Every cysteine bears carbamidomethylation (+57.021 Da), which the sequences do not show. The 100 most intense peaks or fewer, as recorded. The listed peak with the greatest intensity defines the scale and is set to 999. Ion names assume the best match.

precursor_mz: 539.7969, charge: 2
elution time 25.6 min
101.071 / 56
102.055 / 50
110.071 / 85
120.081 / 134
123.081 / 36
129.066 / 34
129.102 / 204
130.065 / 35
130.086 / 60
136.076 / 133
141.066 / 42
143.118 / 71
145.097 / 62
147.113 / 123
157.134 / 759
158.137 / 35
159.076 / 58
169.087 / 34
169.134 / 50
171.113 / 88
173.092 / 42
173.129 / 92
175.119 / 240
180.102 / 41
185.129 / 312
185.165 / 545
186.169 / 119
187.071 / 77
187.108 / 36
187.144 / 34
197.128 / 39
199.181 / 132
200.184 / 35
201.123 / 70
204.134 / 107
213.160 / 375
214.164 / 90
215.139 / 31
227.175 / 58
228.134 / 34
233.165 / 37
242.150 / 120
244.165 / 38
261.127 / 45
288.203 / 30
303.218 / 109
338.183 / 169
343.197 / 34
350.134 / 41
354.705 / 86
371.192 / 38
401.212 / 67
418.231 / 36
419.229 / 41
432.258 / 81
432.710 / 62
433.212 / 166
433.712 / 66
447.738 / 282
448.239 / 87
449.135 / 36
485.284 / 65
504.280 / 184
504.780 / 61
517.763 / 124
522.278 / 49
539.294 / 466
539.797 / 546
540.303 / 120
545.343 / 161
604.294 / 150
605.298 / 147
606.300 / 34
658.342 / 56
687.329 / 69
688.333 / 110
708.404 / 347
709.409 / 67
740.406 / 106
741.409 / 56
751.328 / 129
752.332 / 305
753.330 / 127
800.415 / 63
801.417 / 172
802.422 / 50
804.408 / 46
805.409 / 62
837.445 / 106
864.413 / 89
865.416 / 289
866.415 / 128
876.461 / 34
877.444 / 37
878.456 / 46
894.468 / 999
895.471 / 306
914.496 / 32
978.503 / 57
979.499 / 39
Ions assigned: 175.119 -> y1 +R; 432.258 -> y3 +EK; 545.343 -> y4 +L; 708.404 -> y5 +Y; 354.705 -> y5^2; 837.445 -> y6 +E; 419.229 -> y6^2; 894.468 -> y7 +G; 447.738 -> y7^2; 504.280 -> y8^2 +L; 185.129 -> b2 +AL; 242.150 -> b3 +G; 371.192 -> b4 +E; 876.461 -> y7-18; 877.444 -> y7-17; 157.134 -> a2; 343.197 -> a4; 539.797 -> precursor^2; 143.118 -> int. LG-28; 159.076 -> int. GE-28; 171.113 -> int. LG; 187.071 -> int. GE; 350.134 -> int. GEY; 102.055 -> E immonium; 136.076 -> Y immonium; 158.137 -> a2 iso1; 448.239 -> y7^2 iso1; 504.780 -> y8^2 iso1; 540.303 -> precursor^2 iso1; 709.409 -> y5 iso1; 895.471 -> y7 iso1
Assignment: ALGEYLEKR, probability 0.99
PTMs: none
Mass error: -2.4 ppm
Bond coverage: 7 of 8
Neutral mass: 1077.579 Da
Stretches of unproven order: E7-K8

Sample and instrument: Protein cleavage by trypsin. Fragmentation by HCD; spectra measured on Orbitrap Exploris 480.